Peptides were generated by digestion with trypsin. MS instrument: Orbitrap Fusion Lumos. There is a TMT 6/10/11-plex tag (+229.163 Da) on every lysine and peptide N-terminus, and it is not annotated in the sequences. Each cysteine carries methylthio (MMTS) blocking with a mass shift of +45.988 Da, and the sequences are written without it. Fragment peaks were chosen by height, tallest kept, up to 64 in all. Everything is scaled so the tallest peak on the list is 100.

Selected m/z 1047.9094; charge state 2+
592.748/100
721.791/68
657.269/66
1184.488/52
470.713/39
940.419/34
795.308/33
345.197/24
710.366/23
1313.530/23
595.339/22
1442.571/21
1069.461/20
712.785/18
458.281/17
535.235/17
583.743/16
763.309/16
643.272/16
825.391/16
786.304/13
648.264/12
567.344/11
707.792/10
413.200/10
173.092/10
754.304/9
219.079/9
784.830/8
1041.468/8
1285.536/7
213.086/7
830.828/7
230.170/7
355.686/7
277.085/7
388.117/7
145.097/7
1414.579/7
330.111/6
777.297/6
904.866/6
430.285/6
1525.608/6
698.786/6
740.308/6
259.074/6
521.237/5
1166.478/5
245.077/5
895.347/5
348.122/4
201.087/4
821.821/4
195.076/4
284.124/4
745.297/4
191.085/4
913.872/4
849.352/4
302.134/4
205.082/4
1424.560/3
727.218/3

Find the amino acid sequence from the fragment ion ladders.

Neutral mass 2093.804 Da (precursor m/z 1047.9094, 2+).

b series, read from the N-terminus, beginning at a proton (1.007):
b1 345.197: +344.190 = D with the terminal +229.16
b2 458.281: +113.084 = L/I
b3 595.339: +137.058 = H
b4 710.366: +115.027 = D
b5 825.391: +115.025 = D
b6 940.419: +115.028 = D
b7 1069.461: +129.042 = E
b8 1184.488: +115.027 = D
b9 1313.530: +129.042 = E
b10 1442.571: +129.041 = E
From the last b ion to the whole peptide (MH+ - H2O): 634.23 = a stretch that the mass alone does not identify

The steps fix DLHDDDEDEE<634.23>, where a mass stands for residues that they leave open. Mass does not tell L from I, so L stands for either.

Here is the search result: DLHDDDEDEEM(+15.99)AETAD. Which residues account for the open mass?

M(+15.99)AETAD accounts for the 634.23 gap (calc. 634.227).
Its calculated mass is 2093.806 Da, and the precursor gives 2093.804.

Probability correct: 0.99
Interpreted peaks: 592.748 [b8 2+]; 721.791 [b10 2+]; 657.269 [b9 2+]; 1184.488 [b8]; 940.419 [b6]; 795.308 [b11 2+]; 345.197 [b1]; 710.366 [b4]; 1313.530 [b9]; 595.339 [b3]; 1442.571 [b10]; 1069.461 [b7]; 712.785 [b10-H2O 2+]; 458.281 [b2]; 583.743 [b8-H2O 2+]; 825.391 [b5]; 786.304 [b11-H2O 2+]; 648.264 [b9-H2O 2+]; 567.344 [a3]; 173.092 [TA internal]; 219.079 [M(+15.99)A internal]; 1041.468 [a7]; 1285.536 [a9]; 830.828 [b12 2+]; 230.170 [tag ion]; 277.085 [EM(+15.99) internal]; 145.097 [TA-CO internal]; 1414.579 [a10]; 330.111 [EM(+15.99)A-H2O internal]; 430.285 [a2]; 1525.608 [b11-CH4SO]; 259.074 [EM(+15.99)-H2O internal]; 1166.478 [b8-H2O]; 245.077 [DE internal]; 895.347 [b13 2+]; 348.122 [EM(+15.99)A internal]; 201.087 [AE internal]; 821.821 [b12-H2O 2+]; 284.124 [AET-H2O internal]; 191.085 [M(+15.99)A-CO internal]; 302.134 [AET internal]; 205.082 [y2]; 1424.560 [b10-H2O]